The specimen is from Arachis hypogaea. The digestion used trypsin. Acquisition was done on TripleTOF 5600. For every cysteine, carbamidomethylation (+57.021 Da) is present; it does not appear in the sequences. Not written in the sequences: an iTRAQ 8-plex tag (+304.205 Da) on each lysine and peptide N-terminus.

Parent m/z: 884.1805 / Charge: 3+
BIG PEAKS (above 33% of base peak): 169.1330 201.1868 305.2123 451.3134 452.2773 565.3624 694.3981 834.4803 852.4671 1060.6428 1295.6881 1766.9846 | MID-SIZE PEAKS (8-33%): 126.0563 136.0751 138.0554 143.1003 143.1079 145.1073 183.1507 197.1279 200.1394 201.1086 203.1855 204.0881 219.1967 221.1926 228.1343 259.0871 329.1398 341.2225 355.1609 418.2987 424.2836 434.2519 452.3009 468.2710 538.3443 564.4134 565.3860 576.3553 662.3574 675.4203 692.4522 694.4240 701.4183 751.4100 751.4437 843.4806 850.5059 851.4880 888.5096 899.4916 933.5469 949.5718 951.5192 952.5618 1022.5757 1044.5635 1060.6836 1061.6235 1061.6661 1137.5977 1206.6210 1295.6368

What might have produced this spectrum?
- FIEGTVADSAPVVPISAQLK (prob. 0.99)

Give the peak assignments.
mz,ion
305.2123,whole tag
424.2836,a1
451.3134,y1
452.2773,b1
564.4134,y2
565.3624,b2
675.4203,y3-NH3
692.4522,y3
694.3981,b3
751.4437,b4
834.4803,b5-H2O
850.5059,y14^2+
852.4671,b5
933.5469,b6-H2O
1022.5757,b7
1060.6836,y7
1137.5977,b8
1206.6210,b9-H2O
1295.6881,b10

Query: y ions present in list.
y1, y2, y3, y7 and y14.

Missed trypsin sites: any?
None.